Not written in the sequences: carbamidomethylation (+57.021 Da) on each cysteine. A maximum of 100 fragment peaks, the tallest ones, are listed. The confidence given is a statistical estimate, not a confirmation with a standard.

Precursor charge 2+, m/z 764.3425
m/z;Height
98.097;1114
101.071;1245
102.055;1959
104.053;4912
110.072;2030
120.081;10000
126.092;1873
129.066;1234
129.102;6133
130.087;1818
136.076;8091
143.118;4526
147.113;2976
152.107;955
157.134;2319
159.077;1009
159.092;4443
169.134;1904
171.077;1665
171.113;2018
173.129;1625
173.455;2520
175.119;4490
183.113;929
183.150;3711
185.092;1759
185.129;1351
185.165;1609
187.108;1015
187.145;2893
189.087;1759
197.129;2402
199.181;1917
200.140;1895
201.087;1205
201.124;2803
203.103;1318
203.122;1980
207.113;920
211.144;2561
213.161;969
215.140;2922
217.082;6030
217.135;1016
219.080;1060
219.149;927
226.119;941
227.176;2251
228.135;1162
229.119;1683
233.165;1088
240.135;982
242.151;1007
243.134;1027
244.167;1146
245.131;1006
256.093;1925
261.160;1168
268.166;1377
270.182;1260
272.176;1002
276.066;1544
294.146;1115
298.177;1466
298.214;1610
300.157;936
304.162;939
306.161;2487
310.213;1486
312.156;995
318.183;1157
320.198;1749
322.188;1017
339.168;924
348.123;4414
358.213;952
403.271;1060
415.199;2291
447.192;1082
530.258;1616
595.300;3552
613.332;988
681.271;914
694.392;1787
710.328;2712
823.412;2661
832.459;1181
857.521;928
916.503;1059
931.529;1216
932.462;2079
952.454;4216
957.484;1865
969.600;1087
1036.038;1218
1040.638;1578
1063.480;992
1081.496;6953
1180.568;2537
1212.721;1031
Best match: TDMVEEIDSWFR (0.99)
Molecular formula: C67H98N16O23S | Matched intensity: 31% | Cleavages seen: 9 of 11 | Neutral mass: 1526.670 Da | Order not fixed by the main ion series: T1-D2, S9-W10
Annotation: immonium E (102.055), immonium M (104.053), immonium F (120.081), immonium W (159.092), y1 (175.119), a2 (189.087), b2 (217.082), y2 (322.188), b3 (348.123), b4 (447.192), y4 (595.300), y5 (710.328), y6 (823.412), y7 (952.454), y8-H2O (1063.480), y8 (1081.496), y9 (1180.568)

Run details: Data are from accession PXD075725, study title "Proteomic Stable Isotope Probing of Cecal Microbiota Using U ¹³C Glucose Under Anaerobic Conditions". The protein sample was treated with trypsin for digestion. Mass spectrometer: Orbitrap Fusion Lumos. Fragmentation method: HCD.